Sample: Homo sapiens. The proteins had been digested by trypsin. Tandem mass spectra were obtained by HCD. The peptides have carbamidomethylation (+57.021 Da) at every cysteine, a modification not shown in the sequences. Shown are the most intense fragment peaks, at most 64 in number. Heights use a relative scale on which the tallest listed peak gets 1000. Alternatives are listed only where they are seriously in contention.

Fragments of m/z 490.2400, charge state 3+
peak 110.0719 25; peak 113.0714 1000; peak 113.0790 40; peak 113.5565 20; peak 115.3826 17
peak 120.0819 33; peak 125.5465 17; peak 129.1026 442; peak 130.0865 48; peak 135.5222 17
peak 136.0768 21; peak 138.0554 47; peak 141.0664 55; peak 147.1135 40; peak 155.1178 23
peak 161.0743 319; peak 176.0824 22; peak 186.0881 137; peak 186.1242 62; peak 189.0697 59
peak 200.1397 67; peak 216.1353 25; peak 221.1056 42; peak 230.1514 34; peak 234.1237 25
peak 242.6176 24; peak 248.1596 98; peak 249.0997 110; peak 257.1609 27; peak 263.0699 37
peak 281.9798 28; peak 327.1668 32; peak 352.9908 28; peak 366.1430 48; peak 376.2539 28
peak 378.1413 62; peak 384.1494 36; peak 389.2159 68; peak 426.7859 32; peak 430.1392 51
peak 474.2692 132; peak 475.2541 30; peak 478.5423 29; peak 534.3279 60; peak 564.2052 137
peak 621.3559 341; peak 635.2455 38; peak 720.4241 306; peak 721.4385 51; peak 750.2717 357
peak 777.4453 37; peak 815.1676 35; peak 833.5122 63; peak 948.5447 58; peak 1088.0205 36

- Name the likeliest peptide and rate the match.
    GMGGAM(ox)DLVSSAKTK (0.85)
  none of these (0.15)

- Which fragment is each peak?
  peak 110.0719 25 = n/a; peak 113.0714 1000 = n/a; peak 113.0790 40 = n/a; peak 113.5565 20 = n/a; peak 115.3826 17 = n/a
peak 120.0819 33 = n/a; peak 125.5465 17 = n/a; peak 129.1026 442 = y1-H2O; peak 130.0865 48 = y1-NH3; peak 135.5222 17 = n/a
peak 136.0768 21 = n/a; peak 138.0554 47 = n/a; peak 141.0664 55 = n/a; peak 147.1135 40 = y1; peak 155.1178 23 = n/a
peak 161.0743 319 = a2; peak 176.0824 22 = n/a; peak 186.0881 137 = int GGA; peak 186.1242 62 = n/a; peak 189.0697 59 = b2
peak 200.1397 67 = n/a; peak 216.1353 25 = n/a; peak 221.1056 42 = n/a; peak 230.1514 34 = y2-H2O; peak 234.1237 25 = n/a
peak 242.6176 24 = n/a; peak 248.1596 98 = y2; peak 249.0997 110 = n/a; peak 257.1609 27 = n/a; peak 263.0699 37 = n/a
peak 281.9798 28 = n/a; peak 327.1668 32 = n/a; peak 352.9908 28 = n/a; peak 366.1430 48 = n/a; peak 376.2539 28 = y3
peak 378.1413 62 = n/a; peak 384.1494 36 = n/a; peak 389.2159 68 = n/a; peak 426.7859 32 = n/a; peak 430.1392 51 = n/a
peak 474.2692 132 = n/a; peak 475.2541 30 = n/a; peak 478.5423 29 = n/a; peak 534.3279 60 = y5; peak 564.2052 137 = n/a
peak 621.3559 341 = y6; peak 635.2455 38 = n/a; peak 720.4241 306 = y7; peak 721.4385 51 = n/a; peak 750.2717 357 = n/a
peak 777.4453 37 = n/a; peak 815.1676 35 = n/a; peak 833.5122 63 = y8; peak 948.5447 58 = y9; peak 1088.0205 36 = n/a